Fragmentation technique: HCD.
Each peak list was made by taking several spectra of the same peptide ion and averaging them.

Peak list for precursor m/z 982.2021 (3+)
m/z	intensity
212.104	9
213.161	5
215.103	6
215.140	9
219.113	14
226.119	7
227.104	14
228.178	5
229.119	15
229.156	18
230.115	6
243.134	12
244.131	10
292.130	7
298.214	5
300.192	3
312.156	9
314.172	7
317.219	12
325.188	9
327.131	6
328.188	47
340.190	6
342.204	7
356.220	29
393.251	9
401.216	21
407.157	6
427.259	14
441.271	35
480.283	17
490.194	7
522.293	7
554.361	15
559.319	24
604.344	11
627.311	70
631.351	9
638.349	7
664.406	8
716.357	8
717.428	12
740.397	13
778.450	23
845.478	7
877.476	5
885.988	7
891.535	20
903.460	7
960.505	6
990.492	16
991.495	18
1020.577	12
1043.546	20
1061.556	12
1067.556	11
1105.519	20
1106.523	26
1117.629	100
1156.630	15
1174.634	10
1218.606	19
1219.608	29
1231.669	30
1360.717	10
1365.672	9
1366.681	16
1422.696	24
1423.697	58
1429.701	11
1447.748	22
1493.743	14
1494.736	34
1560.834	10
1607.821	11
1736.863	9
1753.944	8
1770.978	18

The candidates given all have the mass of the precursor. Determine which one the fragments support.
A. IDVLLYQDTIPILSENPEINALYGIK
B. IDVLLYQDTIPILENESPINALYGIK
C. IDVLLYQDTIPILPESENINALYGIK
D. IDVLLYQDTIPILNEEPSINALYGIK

A
Matches (b and y ions) = 22 for A, 18 for B, 18 for C and 18 for D.

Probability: 0.99
Assignments: 317.219 y_3, 480.283 y_4, 664.406 y_6, 778.450 y_7, 891.535 y_8, 1020.577 y_9, 1117.629 y_10, 559.319 y_10++, 1231.669 y_11, 1360.717 y_12, 1447.748 y_13, 1560.834 y_14, 1770.978 y_16, 885.988 y_16++, 229.119 b_2, 328.188 b_3, 441.271 b_4, 554.361 b_5, 845.478 b_7, 960.505 b_8, 1061.556 b_9, 1174.634 b_10, 1753.944 y_16-NH3, 877.476 y_16-NH3++, 1043.546 b_9-H2O, 1156.630 b_10-H2O, 300.192 a_3, 212.104 int NP, 213.161 int VL, 215.103 int DV, 215.140 int TI, 227.104 int PE, 243.134 int EI, 292.130 int YQ, 340.190 int PEI, 407.157 int YQD, 638.349 int PEINAL